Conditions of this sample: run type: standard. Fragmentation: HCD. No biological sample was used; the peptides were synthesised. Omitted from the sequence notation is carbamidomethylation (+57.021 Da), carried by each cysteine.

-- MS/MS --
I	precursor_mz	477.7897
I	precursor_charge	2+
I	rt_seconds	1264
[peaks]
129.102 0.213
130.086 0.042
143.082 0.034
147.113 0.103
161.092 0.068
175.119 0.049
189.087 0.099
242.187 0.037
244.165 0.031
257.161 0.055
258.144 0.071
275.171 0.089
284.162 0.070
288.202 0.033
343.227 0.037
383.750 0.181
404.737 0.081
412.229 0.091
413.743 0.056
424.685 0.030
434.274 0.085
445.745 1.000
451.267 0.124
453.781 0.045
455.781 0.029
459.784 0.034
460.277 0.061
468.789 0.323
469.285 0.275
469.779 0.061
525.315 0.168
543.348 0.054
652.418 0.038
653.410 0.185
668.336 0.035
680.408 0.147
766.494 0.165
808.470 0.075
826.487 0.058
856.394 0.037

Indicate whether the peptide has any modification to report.
No, there is none to report.

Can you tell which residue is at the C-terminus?
K, that is, lysine.

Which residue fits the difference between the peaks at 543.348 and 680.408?
The peaks are 137.060 apart, matching histidine (H) with residue mass 137.059.

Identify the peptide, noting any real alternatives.
STLKIHQK
How sure: confident, 99%
Also possible: none

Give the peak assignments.
y1 at 147.113; y2 at 275.171; y3 at 412.229; y4 at 525.315; y5 at 653.410; y6 at 766.494; y6++ at 383.750; y7++ at 434.274; b2 at 189.087; b5 at 543.348; b6 at 680.408; b7 at 808.470; b7++ at 404.737; y1-H2O at 129.102; y1-NH3 at 130.086; y2-H2O at 257.161; y2-NH3 at 258.144; b3-H2O at 284.162; a2 at 161.092; a6 at 652.418; prec-H2O++ at 468.789; internal-LK at 242.187